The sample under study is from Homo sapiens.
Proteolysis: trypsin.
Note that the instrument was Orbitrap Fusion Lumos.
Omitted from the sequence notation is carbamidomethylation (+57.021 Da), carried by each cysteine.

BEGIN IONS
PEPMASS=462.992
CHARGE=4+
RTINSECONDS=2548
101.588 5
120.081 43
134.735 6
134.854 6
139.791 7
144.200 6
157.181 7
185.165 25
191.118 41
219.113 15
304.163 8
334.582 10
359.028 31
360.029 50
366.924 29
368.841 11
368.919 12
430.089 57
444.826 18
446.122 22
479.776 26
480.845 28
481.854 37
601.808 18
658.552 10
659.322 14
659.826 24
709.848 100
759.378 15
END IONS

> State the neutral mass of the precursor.
1847.939 Da, calculated as (m/z − 1.00728) × 4.

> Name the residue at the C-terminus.
Arginine, i.e. R.

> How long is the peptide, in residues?
It has 15 residues.

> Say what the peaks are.
120.081 imm. F, 191.118 a2, 219.113 b2, 304.163 y2, 479.776 y7++, 601.808 y9++, 659.322 y10++, 709.848 y11++, 759.378 y12++

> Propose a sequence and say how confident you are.
- AFIVTDEDIRKQEER - 99%

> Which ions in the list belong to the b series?
b2.

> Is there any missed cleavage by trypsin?
Yes; the enzyme missed 2, after R10 and K11.

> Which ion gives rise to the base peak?
The signal at m/z 709.848 is annotated y11++: the last 11 residues (TDEDIRKQEER), charge 2+.